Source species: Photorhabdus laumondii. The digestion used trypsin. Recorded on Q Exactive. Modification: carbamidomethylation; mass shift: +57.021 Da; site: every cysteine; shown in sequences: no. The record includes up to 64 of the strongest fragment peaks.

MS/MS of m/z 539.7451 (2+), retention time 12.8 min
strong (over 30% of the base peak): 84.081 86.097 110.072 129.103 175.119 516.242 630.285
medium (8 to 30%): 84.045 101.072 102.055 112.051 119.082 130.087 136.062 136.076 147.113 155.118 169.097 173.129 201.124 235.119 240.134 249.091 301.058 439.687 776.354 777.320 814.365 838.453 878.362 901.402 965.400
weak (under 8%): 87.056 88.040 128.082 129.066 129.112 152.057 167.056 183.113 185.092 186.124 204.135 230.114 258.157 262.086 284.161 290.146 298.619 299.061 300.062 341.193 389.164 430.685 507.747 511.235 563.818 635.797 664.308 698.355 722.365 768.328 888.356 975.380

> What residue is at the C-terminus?
Arginine, written R.

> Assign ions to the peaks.
175.119,y1 +R
290.146,y2 +D
516.242,y4 +PE
630.285,y5 +N
777.320,y6 +M(ox)
389.164,y6(2+)
878.362,y7 +T
439.687,y7(2+)
965.400,y8 +S
201.124,b2 +LS
814.365,y7-CH4SO
430.685,y7-H2O(2+)
901.402,y8-CH4SO
183.113,b2-H2O
284.161,b3-H2O
173.129,a2
507.747,p-CH4SO(2+)
84.045,immonium E-H2O
86.097,immonium L/I
87.056,immonium N
88.040,immonium D
102.055,immonium E
129.112,immonium R

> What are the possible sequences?
1) LSTM(ox)NPEDR, probability 99%

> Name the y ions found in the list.
y1, y2, y4, y5, y6, y7 and y8.